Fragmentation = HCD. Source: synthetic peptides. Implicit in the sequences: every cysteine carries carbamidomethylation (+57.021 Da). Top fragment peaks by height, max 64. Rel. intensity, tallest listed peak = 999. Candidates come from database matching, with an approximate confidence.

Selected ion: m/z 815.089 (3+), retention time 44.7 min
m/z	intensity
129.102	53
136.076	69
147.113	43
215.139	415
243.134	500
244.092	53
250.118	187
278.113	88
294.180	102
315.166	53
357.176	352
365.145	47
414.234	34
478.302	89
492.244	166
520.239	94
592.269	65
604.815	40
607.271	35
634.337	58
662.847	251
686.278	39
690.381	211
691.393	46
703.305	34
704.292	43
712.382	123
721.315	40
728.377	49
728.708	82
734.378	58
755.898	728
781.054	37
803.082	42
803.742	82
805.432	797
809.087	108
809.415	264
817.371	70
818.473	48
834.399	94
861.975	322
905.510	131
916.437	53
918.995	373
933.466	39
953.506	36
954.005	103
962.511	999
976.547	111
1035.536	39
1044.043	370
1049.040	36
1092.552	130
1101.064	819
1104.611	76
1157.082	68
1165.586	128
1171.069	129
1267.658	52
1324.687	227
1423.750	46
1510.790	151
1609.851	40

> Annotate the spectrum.
y1-H2O: 129.102
imm. Y: 136.076
y1: 147.113
a2: 215.139
b2: 243.134
EN internal: 244.092
NY-CO internal: 250.118
NY internal: 278.113
y2: 294.180
SNL internal: 315.166
b3: 357.176
NYS internal: 365.145
SNLV internal: 414.234
y4: 478.302
a4: 492.244
b4: 520.239
b5: 607.271
y11 2+: 634.337
y12 2+: 662.847
y6: 690.381
b6-H2O: 703.305
b6-NH3: 704.292
y13 2+: 712.382
b6: 721.315
y20 3+: 734.378
y14 2+: 755.898
y15 2+: 805.432
p-H2O 3+: 809.087
p-NH3 3+: 809.415
b7-NH3: 817.371
y7: 818.473
b7: 834.399
y16 2+: 861.975
y8: 905.510
b8-NH3: 916.437
y17 2+: 918.995
b8: 933.466
y18-H2O 2+: 953.506
y18-NH3 2+: 954.005
y18 2+: 962.511
y9: 976.547
y19-NH3 2+: 1035.536
y19 2+: 1044.043
y20-NH3 2+: 1092.552
y20 2+: 1101.064
y10: 1104.611
y21-NH3 2+: 1157.082
y21 2+: 1165.586
y11: 1267.658
y12: 1324.687
y13: 1423.750
y14: 1510.790
y15: 1609.851

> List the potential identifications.
LENYSNLVSVGYQASKPDALFK, 99%